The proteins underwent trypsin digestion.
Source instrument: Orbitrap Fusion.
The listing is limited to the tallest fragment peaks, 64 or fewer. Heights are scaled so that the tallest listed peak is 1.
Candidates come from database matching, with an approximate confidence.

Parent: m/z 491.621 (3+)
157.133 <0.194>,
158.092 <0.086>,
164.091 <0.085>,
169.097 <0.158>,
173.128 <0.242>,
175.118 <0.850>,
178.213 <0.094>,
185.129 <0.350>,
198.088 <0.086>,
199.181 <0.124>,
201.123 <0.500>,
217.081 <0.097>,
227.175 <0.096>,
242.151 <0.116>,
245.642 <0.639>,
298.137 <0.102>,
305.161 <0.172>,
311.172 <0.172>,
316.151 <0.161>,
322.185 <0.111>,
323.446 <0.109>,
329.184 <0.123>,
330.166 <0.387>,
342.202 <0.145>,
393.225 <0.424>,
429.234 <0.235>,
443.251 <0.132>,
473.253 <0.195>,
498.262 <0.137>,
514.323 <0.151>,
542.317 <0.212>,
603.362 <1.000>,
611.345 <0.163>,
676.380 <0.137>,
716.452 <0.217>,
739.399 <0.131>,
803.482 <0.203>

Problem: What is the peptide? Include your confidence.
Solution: VTDLLQSLLPAFR
Probability correct: 99%

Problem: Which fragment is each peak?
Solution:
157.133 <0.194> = n/a,
158.092 <0.086> = y1-17,
164.091 <0.085> = n/a,
169.097 <0.158> = int PA,
173.128 <0.242> = a2,
175.118 <0.850> = y1,
178.213 <0.094> = n/a,
185.129 <0.350> = n/a,
198.088 <0.086> = n/a,
199.181 <0.124> = int LL-28,
201.123 <0.500> = b2,
217.081 <0.097> = int TD,
227.175 <0.096> = int LL,
242.151 <0.116> = int LQ,
245.642 <0.639> = y4^2,
298.137 <0.102> = b3-18,
305.161 <0.172> = y2-17,
311.172 <0.172> = int LQS-18,
316.151 <0.161> = b3,
322.185 <0.111> = y2,
323.446 <0.109> = n/a,
329.184 <0.123> = int LQS,
330.166 <0.387> = int TDL,
342.202 <0.145> = int DLL,
393.225 <0.424> = y3,
429.234 <0.235> = b4,
443.251 <0.132> = int TDLL,
473.253 <0.195> = y4-17,
498.262 <0.137> = n/a,
514.323 <0.151> = a5,
542.317 <0.212> = b5,
603.362 <1.000> = y5,
611.345 <0.163> = n/a,
676.380 <0.137> = n/a,
716.452 <0.217> = y6,
739.399 <0.131> = b7-18,
803.482 <0.203> = y7